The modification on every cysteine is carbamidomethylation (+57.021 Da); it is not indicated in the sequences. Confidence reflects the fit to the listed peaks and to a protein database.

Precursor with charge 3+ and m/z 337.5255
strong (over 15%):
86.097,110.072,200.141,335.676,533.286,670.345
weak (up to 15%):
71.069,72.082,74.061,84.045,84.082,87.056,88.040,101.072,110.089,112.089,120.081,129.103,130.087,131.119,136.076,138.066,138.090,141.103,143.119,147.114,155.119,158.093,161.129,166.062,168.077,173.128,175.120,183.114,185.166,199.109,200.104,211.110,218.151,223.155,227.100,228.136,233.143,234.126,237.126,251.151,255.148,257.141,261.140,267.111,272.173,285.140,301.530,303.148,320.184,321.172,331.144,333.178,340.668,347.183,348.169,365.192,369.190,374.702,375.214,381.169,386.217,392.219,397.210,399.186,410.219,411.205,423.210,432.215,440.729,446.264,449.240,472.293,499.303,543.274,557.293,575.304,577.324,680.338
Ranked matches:
* LNLHFNPR (secure, 99%)
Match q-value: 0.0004
Measured neutral mass: 1009.555 Da
Labelled peaks:
| m/z | ion |
|---|---|
| 86.10 | immonium L/I |
| 87.06 | immonium N |
| 110.07 | immonium H |
| 112.09 | immonium R-NH3 |
| 120.08 | immonium F |
| 158.09 | y1-NH3 |
| 175.12 | y1 |
| 200.14 | a2 |
| 211.11 | b2-NH3 |
| 223.16 | int(LH-CO) |
| 228.14 | b2 |
| 251.15 | int(LH) |
| 255.15 | y2-NH3 |
| 272.17 | y2 |
| 335.68 | y5++ |
| 365.19 | int(NLH) |
| 369.19 | y3-NH3 |
| 386.22 | y3 |
| 392.22 | y6++ |
| 440.73 | y7-NH3++ |
| 449.24 | y7++ |
| 533.29 | y4 |
| 670.35 | y5 |

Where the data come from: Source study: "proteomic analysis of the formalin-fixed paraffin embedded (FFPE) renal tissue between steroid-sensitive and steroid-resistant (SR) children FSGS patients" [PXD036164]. Organism: Homo sapiens. Sample conditions: material: kidney biopsy, formalin-fixed paraffin-embedded; clinical group: focal segmental glomerulosclerosis (children). The sample was digested using trypsin. Instrument and fragmentation method: Q Exactive HF, HCD.